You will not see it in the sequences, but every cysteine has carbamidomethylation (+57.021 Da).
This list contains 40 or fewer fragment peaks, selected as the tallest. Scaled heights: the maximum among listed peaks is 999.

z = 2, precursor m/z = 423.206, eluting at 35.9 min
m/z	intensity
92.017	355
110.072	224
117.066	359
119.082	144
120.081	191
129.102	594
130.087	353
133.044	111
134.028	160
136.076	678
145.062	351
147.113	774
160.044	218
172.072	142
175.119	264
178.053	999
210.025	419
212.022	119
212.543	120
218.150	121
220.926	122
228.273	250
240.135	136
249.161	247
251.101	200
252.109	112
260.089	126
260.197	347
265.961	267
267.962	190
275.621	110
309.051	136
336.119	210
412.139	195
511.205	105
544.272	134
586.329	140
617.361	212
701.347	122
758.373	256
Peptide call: SGDYYIK - high
PTMs: none | Formula: C39H56N8O13 | Theoretical neutral mass: 844.3967 Da | Matched intensity: 42% | Cleavages seen: 5 of 6 | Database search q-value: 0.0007 | Residues whose order the peaks leave open: none
Interpreted peaks:
117.066: a2
129.102: y1-H2O
130.087: y1-NH3
136.076: imm(Y)
145.062: b2
147.113: y1
260.089: b3
260.197: y2
336.119: int GDY
586.329: y4
701.347: y5
758.373: y6

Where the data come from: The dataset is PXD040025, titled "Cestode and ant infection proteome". Origin (species): Temnothorax nylanderi. Cleaved with trypsin. The instrument in this experiment was Q Exactive HF; ions were fragmented by HCD.